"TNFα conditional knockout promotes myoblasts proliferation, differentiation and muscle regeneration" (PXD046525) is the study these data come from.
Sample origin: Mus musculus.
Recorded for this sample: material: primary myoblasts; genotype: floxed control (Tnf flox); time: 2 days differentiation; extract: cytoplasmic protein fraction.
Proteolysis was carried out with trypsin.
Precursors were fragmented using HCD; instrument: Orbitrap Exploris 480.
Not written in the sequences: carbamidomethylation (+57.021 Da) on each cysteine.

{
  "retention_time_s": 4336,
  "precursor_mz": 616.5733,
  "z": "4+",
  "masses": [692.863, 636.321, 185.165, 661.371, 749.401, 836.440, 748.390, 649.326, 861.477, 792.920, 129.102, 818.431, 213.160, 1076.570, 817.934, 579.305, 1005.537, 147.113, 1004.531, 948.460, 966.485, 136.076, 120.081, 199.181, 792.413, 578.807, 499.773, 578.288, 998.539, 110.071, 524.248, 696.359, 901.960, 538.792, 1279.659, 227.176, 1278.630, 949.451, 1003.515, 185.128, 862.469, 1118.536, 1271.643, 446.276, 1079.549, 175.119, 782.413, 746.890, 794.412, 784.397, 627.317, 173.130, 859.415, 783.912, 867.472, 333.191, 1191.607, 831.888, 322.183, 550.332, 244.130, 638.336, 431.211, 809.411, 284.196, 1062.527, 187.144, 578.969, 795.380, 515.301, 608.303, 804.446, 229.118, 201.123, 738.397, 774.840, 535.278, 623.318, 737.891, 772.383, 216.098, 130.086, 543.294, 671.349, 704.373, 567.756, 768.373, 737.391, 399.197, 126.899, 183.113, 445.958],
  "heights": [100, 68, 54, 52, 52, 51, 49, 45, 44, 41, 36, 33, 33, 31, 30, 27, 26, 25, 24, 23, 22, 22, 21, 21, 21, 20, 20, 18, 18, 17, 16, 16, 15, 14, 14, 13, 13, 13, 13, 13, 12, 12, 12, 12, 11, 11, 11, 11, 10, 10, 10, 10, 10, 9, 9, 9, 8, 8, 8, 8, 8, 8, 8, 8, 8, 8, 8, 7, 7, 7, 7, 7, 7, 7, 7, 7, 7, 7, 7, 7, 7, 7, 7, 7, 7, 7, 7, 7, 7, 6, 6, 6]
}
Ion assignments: 110.071 [imm H], 120.081 [imm F], 173.130 [SL-CO internal], 175.119 [y1], 183.113 [SL-H2O internal], 185.165 [LV-CO internal], 199.181 [LL-CO internal], 201.123 [SL internal], 213.160 [LV internal], 216.098 [SQ internal], 227.176 [LL internal], 229.118 [LD internal], 284.196 [LVA internal], 322.183 [b6-H2O(2+)], 431.211 [b8-H2O(2+)], 446.276 [b4], 499.773 [y9(2+)], 515.301 [b5-H2O], 578.288 [y5], 578.807 [y11(2+)], 579.305 [y11(2+) iso1], 627.317 [y12-H2O(2+)], 636.321 [y12(2+)], 649.326 [y6], 661.371 [b6], 692.863 [y13(2+)], 748.390 [y7], 749.401 [y14(2+)], 783.912 [y15-H2O(2+)], 784.397 [y15-NH3(2+)], 792.413 [b7], 792.920 [y15(2+)], 836.440 [y16(2+)], 861.477 [y8], 901.960 [y17(2+)], 948.460 [b9-H2O], 949.451 [b9-NH3], 966.485 [b9], 998.539 [y9], 1062.527 [b10-NH3], 1079.549 [b10], 1271.643 [y12]
Interpretation: KFAVSQMSSLLDSAHLVASSTQR
Probability correct: 99%
Alternatives: none close
PTMs: none; Elemental formula: C105H175N31O35S; Calculated monoisotopic mass: 2462.2588 Da; Precursor error: +2.2 ppm; Intensity explained: 62%; Backbone bonds with an ion: 14 of 22; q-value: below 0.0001; Protein: AP-3 complex subunit delta-1 (Ap3d1, O54774); Residues: 453-475; Measured neutral mass: 2462.264 Da; Order not fixed by the main ion series: K1-V4, S5-Q6, S13-A14, S19-Q22